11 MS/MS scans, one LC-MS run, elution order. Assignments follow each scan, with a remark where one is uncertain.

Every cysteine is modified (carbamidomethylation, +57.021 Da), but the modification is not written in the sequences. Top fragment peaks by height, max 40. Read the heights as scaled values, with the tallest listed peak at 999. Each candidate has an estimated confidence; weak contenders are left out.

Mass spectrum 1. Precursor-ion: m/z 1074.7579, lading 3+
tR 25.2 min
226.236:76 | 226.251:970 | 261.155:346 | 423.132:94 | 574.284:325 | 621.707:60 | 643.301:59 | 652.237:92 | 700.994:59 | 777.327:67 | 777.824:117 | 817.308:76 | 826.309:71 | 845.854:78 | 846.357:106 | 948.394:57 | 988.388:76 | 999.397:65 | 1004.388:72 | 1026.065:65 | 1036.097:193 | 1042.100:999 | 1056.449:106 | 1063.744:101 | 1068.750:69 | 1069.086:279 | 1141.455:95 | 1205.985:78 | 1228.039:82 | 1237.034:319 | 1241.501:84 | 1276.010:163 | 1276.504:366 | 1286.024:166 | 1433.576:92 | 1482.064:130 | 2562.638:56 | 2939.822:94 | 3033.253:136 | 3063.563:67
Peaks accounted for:
261.155  y2
574.284  y5
826.309  y14²⁺
1286.024  y22²⁺
423.132  b3
652.237  b5
1141.455  b19²⁺
1205.985  b20²⁺
1241.501  b21²⁺
643.301  y6-H3PO4
817.308  y14-H2O²⁺
1237.034  y22-H3PO4²⁺
777.327  b13-H2O²⁺
777.824  b13-NH3²⁺
845.854  b14-H2O²⁺
846.357  b14-NH3²⁺
1276.010  b22-H3PO4²⁺
1042.100  parent-H3PO4³⁺
1068.750  parent-H2O³⁺
1069.086  parent-NH3³⁺
1276.504  b22-H3PO4²⁺ isotope
Peptide: FCDQTPHQGEENKHGEEEEEAS[Phospho]PTDNK
Conf.: 0.90
Elemental formula: C127H189N38O57PS
Intensity explained: 61%
Bonds covered: 8 of 26
Observed mass: 3221.252 Da

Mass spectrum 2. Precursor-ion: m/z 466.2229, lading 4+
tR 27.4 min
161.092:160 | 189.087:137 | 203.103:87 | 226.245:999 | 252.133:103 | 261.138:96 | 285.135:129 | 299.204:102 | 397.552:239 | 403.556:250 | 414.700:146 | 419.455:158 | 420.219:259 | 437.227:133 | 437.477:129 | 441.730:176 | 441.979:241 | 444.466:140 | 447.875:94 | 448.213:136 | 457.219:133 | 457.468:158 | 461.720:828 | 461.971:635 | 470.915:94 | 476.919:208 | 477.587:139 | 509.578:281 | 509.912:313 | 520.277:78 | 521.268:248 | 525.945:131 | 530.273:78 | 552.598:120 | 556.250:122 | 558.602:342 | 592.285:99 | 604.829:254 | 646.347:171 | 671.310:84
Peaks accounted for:
420.219  y4
521.268  y5
261.138  y5²⁺
604.829  y11²⁺
403.556  y11³⁺
509.578  y13³⁺
558.602  y14³⁺
592.285  y15³⁺
444.466  y15⁴⁺
189.087  b2
671.310  b11²⁺
447.875  b11³⁺
252.133  y5-H2O²⁺
646.347  y12-H3PO4²⁺
556.250  b5-H3PO4
161.092  a2
441.730  parent-H3PO4⁴⁺
461.720  parent-H2O⁴⁺
461.971  parent-NH3⁴⁺
285.135  int. FH
441.979  parent-H3PO4⁴⁺ isotope
448.213  b11³⁺ isotope
509.912  y13³⁺ isotope
Peptide: STFHT[Phospho]PSRPIHTGTSR
Conf.: 0.85
Elemental formula: C76H121N26O27P
Intensity explained: 63%
Bonds covered: 6 of 15
Observed mass: 1860.862 Da

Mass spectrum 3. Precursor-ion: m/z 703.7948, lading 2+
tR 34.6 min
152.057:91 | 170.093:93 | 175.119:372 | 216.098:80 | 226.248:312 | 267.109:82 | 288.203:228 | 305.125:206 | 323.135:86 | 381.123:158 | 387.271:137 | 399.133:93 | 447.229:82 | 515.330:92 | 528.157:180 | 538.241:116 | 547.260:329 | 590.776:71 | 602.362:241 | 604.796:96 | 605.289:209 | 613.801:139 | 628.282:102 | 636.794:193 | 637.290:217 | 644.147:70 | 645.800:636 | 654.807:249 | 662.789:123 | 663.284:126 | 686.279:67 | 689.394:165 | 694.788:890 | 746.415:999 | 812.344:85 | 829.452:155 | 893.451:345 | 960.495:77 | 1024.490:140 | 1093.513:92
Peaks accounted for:
175.119  y1
288.203  y2
387.271  y3
515.330  y4
602.362  y5
689.394  y6
746.415  y7
893.451  y8
447.229  y8²⁺
1024.490  y9
216.098  b2
829.452  y8-CH4SO
960.495  y9-CH4SO
1093.513  y10-H3PO4
547.260  y10-H3PO4²⁺
590.776  y11-H3PO4²⁺
644.147  b5-NH3
654.807  parent-H3PO4²⁺
694.788  parent-H2O²⁺
Peptide: QSS[Phospho]MM[Oxidation]GSSQVIR
Conf.: 0.98
Elemental formula: C51H92N17O23PS2
Intensity explained: 59%
Bonds covered: 10 of 11
Observed mass: 1405.575 Da

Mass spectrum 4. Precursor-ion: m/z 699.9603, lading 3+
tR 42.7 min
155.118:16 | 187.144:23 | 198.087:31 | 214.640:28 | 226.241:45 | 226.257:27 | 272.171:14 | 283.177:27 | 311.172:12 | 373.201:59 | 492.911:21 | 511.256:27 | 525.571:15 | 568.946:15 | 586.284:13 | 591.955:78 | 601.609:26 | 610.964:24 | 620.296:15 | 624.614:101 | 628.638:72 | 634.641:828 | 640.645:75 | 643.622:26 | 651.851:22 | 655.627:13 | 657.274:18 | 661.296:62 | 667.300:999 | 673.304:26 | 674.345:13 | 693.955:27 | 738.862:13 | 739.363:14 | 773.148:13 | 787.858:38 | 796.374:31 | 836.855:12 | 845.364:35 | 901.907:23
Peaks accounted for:
272.171  y2
214.640  y3²⁺
373.201  y6²⁺
511.256  y8²⁺
787.858  y12²⁺
845.364  y13²⁺
901.907  y14²⁺
601.609  y14³⁺
657.274  y15³⁺
674.345  y11-H3PO4²⁺
738.862  y12-H3PO4²⁺
796.374  y13-H3PO4²⁺
836.855  y13-NH3²⁺
198.087  b3-H3PO4
311.172  b4-H3PO4
667.300  parent-H3PO4³⁺
693.955  parent-H2O³⁺
739.363  y12-H3PO4²⁺ isotope
Peptide: AGS[Phospho]IDETRS[Phospho]FESTERPR
Conf.: 0.65
Could also be: AGS[Phospho]IDET[Phospho]RSFESTERPR (0.30)
These differ only in where the modification sits.
Observed mass: 2096.859 Da

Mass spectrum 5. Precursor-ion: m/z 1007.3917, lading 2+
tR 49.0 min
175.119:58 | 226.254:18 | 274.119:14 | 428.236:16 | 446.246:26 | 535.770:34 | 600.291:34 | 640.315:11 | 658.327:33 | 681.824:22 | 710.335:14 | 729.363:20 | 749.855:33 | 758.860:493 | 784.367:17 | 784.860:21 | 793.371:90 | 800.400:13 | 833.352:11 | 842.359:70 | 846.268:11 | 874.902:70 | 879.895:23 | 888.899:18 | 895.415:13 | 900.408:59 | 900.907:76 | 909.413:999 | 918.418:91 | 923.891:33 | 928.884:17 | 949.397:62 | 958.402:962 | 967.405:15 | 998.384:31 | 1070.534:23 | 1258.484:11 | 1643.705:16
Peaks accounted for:
175.119  y1
446.246  y3
658.327  y5
729.363  y6
800.400  y7
1070.534  y11
535.770  y11²⁺
600.291  y12²⁺
681.824  y13²⁺
710.335  y14²⁺
758.860  y15²⁺
842.359  y16²⁺
923.891  y17²⁺
428.236  y3-H2O
640.315  y5-H2O
749.855  y15-H2O²⁺
793.371  y16-H3PO4²⁺
833.352  y16-H2O²⁺
874.902  y17-H3PO4²⁺
846.268  b7-H3PO4
1258.484  b13-H3PO4
958.402  parent-H3PO4²⁺
998.384  parent-H2O²⁺
Peptide: S[Phospho]YS[Phospho]PGYEGAAAAAPDRDR
Conf.: 0.98
Elemental formula: C78H118N24O35P2
Intensity explained: 59%
Bonds covered: 12 of 17
Observed mass: 2012.769 Da

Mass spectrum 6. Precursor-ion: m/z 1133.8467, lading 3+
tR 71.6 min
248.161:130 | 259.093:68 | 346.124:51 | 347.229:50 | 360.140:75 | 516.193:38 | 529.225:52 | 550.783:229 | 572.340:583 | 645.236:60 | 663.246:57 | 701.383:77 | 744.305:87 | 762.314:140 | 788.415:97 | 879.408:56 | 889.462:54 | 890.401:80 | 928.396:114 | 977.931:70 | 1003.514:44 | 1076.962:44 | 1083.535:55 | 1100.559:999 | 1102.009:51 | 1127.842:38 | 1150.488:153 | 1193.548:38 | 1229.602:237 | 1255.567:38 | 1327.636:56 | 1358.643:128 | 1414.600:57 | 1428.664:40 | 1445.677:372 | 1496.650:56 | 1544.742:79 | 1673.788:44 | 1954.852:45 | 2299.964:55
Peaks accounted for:
248.161  y2
347.229  y3
572.340  y5
701.383  y6
788.415  y7
889.462  y8
1003.514  y9
1100.559  y10
550.783  y10²⁺
1229.602  y11
1358.643  y12
1445.677  y13
1544.742  y14
1673.788  y15
1255.567  y23²⁺
663.246  b6
762.314  b7
1496.650  b14
928.396  b17²⁺
1954.852  b18
977.931  b18²⁺
2299.964  b21
1150.488  b21²⁺
1414.600  b26²⁺
1083.535  y10-NH3
516.193  b5-H2O
645.236  b6-H2O
744.305  b7-H2O
1327.636  b13-H3PO4
879.408  b17-H3PO4²⁺
1076.962  b20-H2O²⁺
1127.842  parent-H2O³⁺
259.093  int. EE
346.124  int. SEE
360.140  int. TEE
529.225  int. PNTSE
Peptide: ESSTEEVKPS[Phospho]ASIATEEVSEEPNTSEPQVTK
Conf.: 0.50
Could also be: ESSTEEVKPSAS[Phospho]IATEEVSEEPNTSEPQVTK (0.45)
These differ only in where the modification sits.
Observed mass: 3398.518 Da

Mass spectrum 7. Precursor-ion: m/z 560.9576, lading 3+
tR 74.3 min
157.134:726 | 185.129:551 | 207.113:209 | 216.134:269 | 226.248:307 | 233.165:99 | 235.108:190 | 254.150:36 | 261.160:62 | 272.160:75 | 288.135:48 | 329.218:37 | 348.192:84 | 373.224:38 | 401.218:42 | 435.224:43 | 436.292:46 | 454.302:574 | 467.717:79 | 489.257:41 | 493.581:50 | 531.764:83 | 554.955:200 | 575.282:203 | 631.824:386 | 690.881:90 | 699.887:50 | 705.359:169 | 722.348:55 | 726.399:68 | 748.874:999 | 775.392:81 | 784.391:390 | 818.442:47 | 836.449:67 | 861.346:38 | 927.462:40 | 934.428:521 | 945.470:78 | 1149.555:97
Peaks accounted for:
454.302  y4
722.348  y6
934.428  y8
467.717  y8²⁺
531.764  y9²⁺
1149.555  y10
575.282  y10²⁺
631.824  y11²⁺
705.359  y12²⁺
748.874  y13²⁺
784.391  y14²⁺
185.129  b2
272.160  b3
436.292  y4-H2O
836.449  y8-H3PO4
699.887  y13-H3PO4²⁺
775.392  y14-H2O²⁺
254.150  b3-H2O
401.218  b4-H2O
157.134  a2
554.955  parent-H2O³⁺
207.113  int. SF-CO
216.134  int. SK
233.165  int. FI-CO
235.108  int. SF
261.160  int. FI
329.218  int. ISK
348.192  int. SFI
435.224  int. SFIS
Peptide: LASFISKPDS[Phospho]TPPLK
Conf.: 0.50
Could also be: LASFISKPDST[Phospho]PPLK (0.45)
These differ only in where the modification sits.
Observed mass: 1679.851 Da

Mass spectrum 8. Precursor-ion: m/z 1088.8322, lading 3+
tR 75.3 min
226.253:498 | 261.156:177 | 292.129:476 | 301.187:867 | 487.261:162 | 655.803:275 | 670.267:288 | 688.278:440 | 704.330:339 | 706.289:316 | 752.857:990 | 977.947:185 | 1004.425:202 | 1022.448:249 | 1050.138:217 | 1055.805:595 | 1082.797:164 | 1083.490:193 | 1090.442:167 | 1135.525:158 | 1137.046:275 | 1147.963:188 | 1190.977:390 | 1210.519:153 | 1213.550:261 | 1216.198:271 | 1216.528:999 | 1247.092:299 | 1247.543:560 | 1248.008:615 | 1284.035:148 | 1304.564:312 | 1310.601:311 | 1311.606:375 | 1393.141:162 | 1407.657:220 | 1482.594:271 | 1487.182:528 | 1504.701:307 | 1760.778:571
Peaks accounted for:
487.261  y4
1213.550  y10
1310.601  y11
655.803  y11²⁺
1407.657  y12
704.330  y12²⁺
1504.701  y13
752.857  y13²⁺
1137.046  y20²⁺
1247.092  y22²⁺
1311.606  y23²⁺
1393.141  y24²⁺
1487.182  y26²⁺
292.129  b2
1760.778  b15
977.947  b17²⁺
Peptide: YQSTYEGYGSPIREEPPPPYSYSEPQSR
Conf.: 0.90
Elemental formula: C146H206N36O50
Intensity explained: 40%
Bonds covered: 10 of 27
Observed mass: 3263.475 Da

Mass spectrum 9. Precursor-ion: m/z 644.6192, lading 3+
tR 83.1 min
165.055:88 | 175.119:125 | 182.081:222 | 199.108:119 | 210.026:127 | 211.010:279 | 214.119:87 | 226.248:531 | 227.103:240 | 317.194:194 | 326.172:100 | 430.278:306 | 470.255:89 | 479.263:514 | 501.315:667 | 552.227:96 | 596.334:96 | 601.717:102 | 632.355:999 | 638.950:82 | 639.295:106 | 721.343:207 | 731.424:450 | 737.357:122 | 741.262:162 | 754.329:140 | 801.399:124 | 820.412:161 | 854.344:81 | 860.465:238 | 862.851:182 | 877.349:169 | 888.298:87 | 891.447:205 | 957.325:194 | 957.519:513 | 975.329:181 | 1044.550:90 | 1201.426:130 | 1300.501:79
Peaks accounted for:
175.119  y1
317.194  y3
430.278  y4
501.315  y5
632.355  y6
731.424  y7
860.465  y8
957.519  y9
479.263  y9²⁺
1044.550  y10
741.262  b6
888.298  b7
975.329  b8
1201.426  b10
1300.501  b11
470.255  y9-H2O²⁺
199.108  b2-NH3
877.349  b8-H3PO4
957.325  b8-H2O
552.227  b10-H3PO4²⁺
227.103  int. PE
326.172  int. PEV
Peptide: KSGS[Phospho]WDM[Oxidation]SPEVMALAAR
Conf.: 0.65
Could also be: KS[Phospho]GSWDM[Oxidation]SPEVMALAAR (0.35)
These differ only in where the modification sits.
Observed mass: 1930.836 Da

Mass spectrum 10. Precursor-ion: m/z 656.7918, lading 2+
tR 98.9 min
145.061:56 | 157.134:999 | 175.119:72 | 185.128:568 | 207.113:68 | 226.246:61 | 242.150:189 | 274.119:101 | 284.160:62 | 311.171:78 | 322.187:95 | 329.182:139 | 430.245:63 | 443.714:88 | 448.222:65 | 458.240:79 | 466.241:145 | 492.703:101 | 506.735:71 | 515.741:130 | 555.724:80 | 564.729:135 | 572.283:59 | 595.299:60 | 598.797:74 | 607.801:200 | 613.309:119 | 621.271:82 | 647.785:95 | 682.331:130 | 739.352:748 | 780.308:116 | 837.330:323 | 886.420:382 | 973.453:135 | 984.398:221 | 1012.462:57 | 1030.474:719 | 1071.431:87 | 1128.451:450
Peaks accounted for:
175.119  y1
322.187  y2
466.241  y4
613.309  y5
780.308  y6
837.330  y7
984.398  y8
492.703  y8²⁺
1071.431  y9
1128.451  y10
564.729  y10²⁺
621.271  y11²⁺
185.128  b2
242.150  b3
329.182  b4
595.299  y5-H2O
682.331  y6-H3PO4
739.352  y7-H3PO4
886.420  y8-H3PO4
443.714  y8-H3PO4²⁺
973.453  y9-H3PO4
1030.474  y10-H3PO4
515.741  y10-H3PO4²⁺
555.724  y10-H2O²⁺
572.283  y11-H3PO4²⁺
311.171  b4-H2O
458.240  b5-H2O
157.134  a2
607.801  parent-H3PO4²⁺
647.785  parent-H2O²⁺
145.061  int. GS
Peptide: ALGSFGS[Phospho]FGSFR
Conf.: 0.95
Elemental formula: C57H82N15O19P
Intensity explained: 92%
Bonds covered: 10 of 11
From protein: Probable aquaporin PIP2-4 (PIP2-4, Q9FF53)
Position in protein: 277-288
Species: Arabidopsis thaliana
Observed mass: 1311.569 Da

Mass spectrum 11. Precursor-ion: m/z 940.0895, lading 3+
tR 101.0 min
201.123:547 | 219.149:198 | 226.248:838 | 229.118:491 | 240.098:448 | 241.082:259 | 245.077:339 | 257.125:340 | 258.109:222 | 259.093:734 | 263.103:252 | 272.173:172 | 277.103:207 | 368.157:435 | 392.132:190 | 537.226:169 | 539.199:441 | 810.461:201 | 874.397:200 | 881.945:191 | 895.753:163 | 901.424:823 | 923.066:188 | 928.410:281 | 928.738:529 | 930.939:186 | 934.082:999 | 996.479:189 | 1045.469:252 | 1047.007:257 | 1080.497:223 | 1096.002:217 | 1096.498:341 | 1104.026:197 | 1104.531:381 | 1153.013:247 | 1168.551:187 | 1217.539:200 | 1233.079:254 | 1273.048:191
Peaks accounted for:
272.173  y2
874.397  y15²⁺
930.939  y16²⁺
1045.469  y18²⁺
1096.002  y19²⁺
1153.013  y20²⁺
1217.539  y21²⁺
257.125  b2
881.945  y16-H3PO4²⁺
996.479  y18-H3PO4²⁺
1047.007  y19-H3PO4²⁺
1104.026  y20-H3PO4²⁺
1168.551  y21-H3PO4²⁺
1273.048  y22-NH3²⁺
240.098  b2-NH3
368.157  b3-NH3
934.082  parent-H2O³⁺
1096.498  y19²⁺ isotope
1104.531  y20-H3PO4²⁺ isotope
Peptide: QQQENTNDLDSFFSSISRPNS[Phospho]APR
Conf.: 0.25
Could also be: QQQENTNDLDSFFSSIS[Phospho]RPNSAPR (0.20); QQQENTNDLDSFFS[Phospho]SISRPNSAPR (0.15); QQQENTNDLDSFFSS[Phospho]ISRPNSAPR (0.15)
These differ only in where the modification sits.
Observed mass: 2817.247 Da

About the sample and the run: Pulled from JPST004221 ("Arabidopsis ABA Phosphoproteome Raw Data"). Organism(s): Arabidopsis thaliana. The sample: strain: Col-0; genotype: wild type; material: root; treatment: abscisic acid (ABA); dose: 50 µM; time: 0 min; extract: phosphopeptide enrichment (HAMMOC). Digestion: trypsin. The mass spectrometer used was Q Exactive, with HCD as the fragmentation method.